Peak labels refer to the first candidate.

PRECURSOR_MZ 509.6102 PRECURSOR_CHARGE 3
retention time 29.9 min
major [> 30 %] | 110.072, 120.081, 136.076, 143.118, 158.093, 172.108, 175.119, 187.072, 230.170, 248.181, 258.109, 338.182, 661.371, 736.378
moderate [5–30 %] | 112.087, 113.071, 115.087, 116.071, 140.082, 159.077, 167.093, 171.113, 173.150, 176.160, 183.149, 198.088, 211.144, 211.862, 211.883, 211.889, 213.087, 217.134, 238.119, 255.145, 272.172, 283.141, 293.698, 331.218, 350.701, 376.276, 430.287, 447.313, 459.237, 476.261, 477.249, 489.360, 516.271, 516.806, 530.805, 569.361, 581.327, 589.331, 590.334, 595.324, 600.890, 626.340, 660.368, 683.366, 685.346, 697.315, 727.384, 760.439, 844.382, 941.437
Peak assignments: 175.119 -> y1 +R, 338.182 -> y2 +Y, 697.315 -> y5 +TEE, 844.382 -> y6 +F, 941.437 -> y7 +P, 331.218 -> b1 +[TMT6plex]-T, 430.287 -> b2 +V, 293.698 -> b3^2 +R, 530.805 -> b7^2, 595.324 -> b8^2 +E, 158.093 -> y1-17, 569.361 -> b3-17, 112.087 -> immonium R-17, 120.081 -> immonium F, 136.076 -> immonium Y, 230.170 -> intact tag
Putative peptide: [TMT6plex]-TVRPFTEEYR (99%)
Share of listed intensity explained: 35%
Backbone bonds with an ion: 8 of 9
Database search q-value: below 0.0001
Precursor neutral mass: 1525.809 Da
Order taken from the database: T6-E7

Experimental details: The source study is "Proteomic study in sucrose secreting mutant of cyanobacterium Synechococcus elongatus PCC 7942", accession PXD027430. Species: Synechococcus elongatus PCC 7942 = FACHB-805. Recorded for this sample: strain: PCC 7942. Protein cleavage by trypsin. Acquired on Q Exactive HF.